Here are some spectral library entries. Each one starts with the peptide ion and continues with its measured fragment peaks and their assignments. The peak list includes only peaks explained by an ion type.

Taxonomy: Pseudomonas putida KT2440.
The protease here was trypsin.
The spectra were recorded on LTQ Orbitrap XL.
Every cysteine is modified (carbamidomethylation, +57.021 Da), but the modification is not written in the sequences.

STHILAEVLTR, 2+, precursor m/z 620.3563
86.097: 100.0 [Imm-L/I]; 110.071: 53.1 [Imm-H]; 157.133: 22.8 [internal LA-CO]; 175.119: 23.5 [y1];
185.129: 17.7 [internal LA]; 326.145: 34.7 [b3]; 439.230: 11.4 [b4]; 526.313: 21.1 [y9^2+];
688.396: 17.4 [y6]; 801.484: 57.7 [y7]; 914.561: 27.9 [y8]
Certainty: very high